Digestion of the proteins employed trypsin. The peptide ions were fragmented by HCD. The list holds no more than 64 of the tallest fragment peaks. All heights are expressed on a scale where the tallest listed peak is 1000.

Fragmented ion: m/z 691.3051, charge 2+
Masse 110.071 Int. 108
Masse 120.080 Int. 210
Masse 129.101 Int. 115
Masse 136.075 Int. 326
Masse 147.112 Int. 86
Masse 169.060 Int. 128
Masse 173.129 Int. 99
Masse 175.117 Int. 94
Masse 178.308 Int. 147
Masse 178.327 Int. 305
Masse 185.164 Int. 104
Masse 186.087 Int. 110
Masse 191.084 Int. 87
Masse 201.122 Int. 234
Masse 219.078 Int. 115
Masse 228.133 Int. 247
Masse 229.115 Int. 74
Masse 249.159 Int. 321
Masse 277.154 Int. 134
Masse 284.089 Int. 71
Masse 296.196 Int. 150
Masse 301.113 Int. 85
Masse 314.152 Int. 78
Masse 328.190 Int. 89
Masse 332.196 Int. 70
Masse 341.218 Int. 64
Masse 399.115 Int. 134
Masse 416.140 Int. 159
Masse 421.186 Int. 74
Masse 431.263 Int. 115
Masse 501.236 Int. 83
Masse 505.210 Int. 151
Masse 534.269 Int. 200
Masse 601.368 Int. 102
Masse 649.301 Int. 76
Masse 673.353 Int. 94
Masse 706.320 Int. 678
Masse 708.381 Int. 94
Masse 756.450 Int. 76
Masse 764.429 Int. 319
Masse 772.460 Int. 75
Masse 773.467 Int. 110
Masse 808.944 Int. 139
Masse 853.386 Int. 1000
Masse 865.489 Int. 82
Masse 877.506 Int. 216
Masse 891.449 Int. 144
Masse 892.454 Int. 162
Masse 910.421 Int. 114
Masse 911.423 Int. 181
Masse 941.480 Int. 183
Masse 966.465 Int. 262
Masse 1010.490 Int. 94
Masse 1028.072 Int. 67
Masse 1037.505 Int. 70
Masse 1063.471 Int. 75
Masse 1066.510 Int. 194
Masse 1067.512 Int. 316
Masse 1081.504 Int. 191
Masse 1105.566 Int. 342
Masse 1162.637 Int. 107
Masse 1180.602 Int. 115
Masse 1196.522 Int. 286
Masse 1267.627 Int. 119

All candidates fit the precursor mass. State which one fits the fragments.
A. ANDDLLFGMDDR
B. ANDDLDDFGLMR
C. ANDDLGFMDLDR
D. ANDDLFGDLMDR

ANDDLFGDLMDR, choice D. Count of matched b and y ions: 8 for A, 8 for B, 9 for C and 12 for D.

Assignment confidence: 99%
What each peak is: y7 (853.386); y6 (706.320); y10 (1196.522); y8 (966.465); imm. F (120.080); y4 (534.269); y9 (1081.504); b4 (416.140); b4-NH3 (399.115); b2-NH3 (169.060); b2 (186.087); y1 (175.117); b3 (301.113); y5 (649.301); y3 (421.186); b3-NH3 (284.089)
Likely co-fragmented peptide: LYC[Nethylmaleimide]IYVAVGQK [z=2] - y1 (147.112); b2 (277.154); y4 (431.263); b3 (505.210); y6 (601.368); y7 (764.429); y8 (877.506); y9 (1105.566)